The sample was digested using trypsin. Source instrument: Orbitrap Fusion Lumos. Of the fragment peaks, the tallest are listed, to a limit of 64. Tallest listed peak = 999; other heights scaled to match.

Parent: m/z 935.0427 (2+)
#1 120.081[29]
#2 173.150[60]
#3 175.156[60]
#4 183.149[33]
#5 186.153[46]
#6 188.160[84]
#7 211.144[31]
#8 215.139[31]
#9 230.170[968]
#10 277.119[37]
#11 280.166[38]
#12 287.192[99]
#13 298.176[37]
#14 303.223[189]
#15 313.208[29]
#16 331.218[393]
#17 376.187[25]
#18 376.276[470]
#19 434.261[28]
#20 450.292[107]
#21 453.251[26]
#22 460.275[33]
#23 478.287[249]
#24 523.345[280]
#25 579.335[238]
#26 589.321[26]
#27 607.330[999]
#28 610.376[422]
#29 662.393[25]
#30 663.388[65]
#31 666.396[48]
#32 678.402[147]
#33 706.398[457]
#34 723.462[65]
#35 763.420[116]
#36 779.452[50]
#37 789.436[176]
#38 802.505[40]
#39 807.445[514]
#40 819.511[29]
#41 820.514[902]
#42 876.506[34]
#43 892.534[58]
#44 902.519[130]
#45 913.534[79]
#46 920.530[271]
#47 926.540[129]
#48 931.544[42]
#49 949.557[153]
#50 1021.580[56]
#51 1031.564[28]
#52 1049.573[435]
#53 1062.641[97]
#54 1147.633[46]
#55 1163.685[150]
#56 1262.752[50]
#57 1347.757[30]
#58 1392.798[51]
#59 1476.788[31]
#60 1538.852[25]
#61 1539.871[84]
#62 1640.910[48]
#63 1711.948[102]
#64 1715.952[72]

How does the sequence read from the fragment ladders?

Neutral mass 1868.071 Da (precursor m/z 935.0427, 2+).

With water plus a proton (19.018) as the starting point, the y ladder from the C-terminus reads:
y1 376.276: +357.258 = K(+229.16)
y2 523.345: +147.069 = F
y3 610.376: +87.031 = S
y4 723.462: +113.086 = L/I
y5 820.514: +97.052 = P
y6 949.557: +129.043 = E
y7 1062.641: +113.084 = L/I
y8 1163.685: +101.044 = T
y9 1262.752: +99.067 = V
MH+ - last y ion: 606.33 = residues not identified by this step

b series, read from the N-terminus, starting from a proton (1.007):
b1 331.218: +330.211 = T with the terminal +229.16
b2 478.287: +147.069 = F
b3 607.330: +129.043 = E
b4 706.398: +99.068 = V
b5 807.445: +101.047 = T
b6 920.530: +113.085 = L/I
b7 1049.573: +129.043 = E

Peptide matched to the spectrum: (+229.16)-TFEVTLEPLSFK(+229.16), computed mass 1868.070 Da. Telling L from I takes more than these masses.

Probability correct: 99%
Identified fragments: 120.081 is imm(F); 183.149 is internal-PL-CO; 211.144 is internal-PL; 215.139 is internal-TL; 230.170 is cleaved tag; 277.119 is internal-FE; 280.166 is internal-PLS-H2O; 298.176 is internal-PLS; 303.223 is a1; 331.218 is b1; 376.187 is internal-FEV; 376.276 is y1; 450.292 is a2; 460.275 is b2-H2O; 478.287 is b2; 523.345 is y2; 579.335 is a3; 589.321 is b3-H2O; 607.330 is b3; 610.376 is y3; 678.402 is a4; 706.398 is b4; 723.462 is y4; 779.452 is a5; 789.436 is b5-H2O; 802.505 is y5-H2O; 807.445 is b5; 820.514 is y5; 892.534 is a6; 902.519 is b6-H2O; 920.530 is b6; 931.544 is y6-H2O; 949.557 is y6; 1021.580 is a7; 1031.564 is b7-H2O; 1049.573 is b7; 1062.641 is y7; 1163.685 is y8; 1262.752 is y9